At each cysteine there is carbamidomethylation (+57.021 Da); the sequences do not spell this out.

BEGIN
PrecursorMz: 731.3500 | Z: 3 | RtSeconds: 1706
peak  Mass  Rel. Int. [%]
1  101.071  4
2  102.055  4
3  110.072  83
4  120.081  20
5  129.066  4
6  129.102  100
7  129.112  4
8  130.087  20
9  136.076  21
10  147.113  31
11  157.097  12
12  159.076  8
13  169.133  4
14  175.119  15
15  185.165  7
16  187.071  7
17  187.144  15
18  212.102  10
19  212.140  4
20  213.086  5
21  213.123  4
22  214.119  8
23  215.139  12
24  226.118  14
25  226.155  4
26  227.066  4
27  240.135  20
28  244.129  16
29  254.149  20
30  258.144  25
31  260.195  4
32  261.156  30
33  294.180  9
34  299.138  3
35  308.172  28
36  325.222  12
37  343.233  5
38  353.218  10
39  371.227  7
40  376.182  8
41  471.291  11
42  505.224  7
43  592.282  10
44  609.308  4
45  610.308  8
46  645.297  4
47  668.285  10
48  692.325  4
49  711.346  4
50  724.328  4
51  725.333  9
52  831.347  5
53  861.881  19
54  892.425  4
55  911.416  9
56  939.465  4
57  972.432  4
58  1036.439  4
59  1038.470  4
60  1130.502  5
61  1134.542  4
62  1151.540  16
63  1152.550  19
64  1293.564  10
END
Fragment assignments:
147.11,y1+
261.16,y2+
376.18,y3+
505.22,y4+
668.29,y5+
831.35,y6+
1130.50,y9+
1293.56,y10+
861.88,y14++
911.42,y15++
157.10,b2+
258.14,b3+
371.23,b4+
130.09,y1-NH3+
244.13,y2-NH3+
1038.47,y18-NH3++
240.14,b3-H2O+
353.22,b4-H2O+
129.10,a2+
343.23,a4+
159.08,internal GT
187.07,internal GE
187.14,internal TL-CO
215.14,internal TL
102.06,E immonium
136.08,Y immonium
Best candidate: VGTLVGEDKYGNKYYEDNK
Confidence in the match: fairly confident
Other candidates: n/a
Chemical formula: C97H146N24O34; Calculated monoisotopic mass: 2191.0433 Da; Protein: NADH dehydrogenase [ubiquinone] 1 alpha subcomplex subunit 12 (NDUFA12, Q9UI09); Neutral mass: 2191.028 Da; Order not fixed by the main ion series: V1-G2, G6-K9, G11-K13

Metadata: Taxonomy: Homo sapiens. Sample conditions: material: peripheral blood mononuclear cells; treatment: inflammatory stimulation; extract: cytoplasmic protein fraction; method: Q Exactive, shotgun LC-MS/MS. Cleavage enzyme: trypsin. Fragmentation mode: HCD.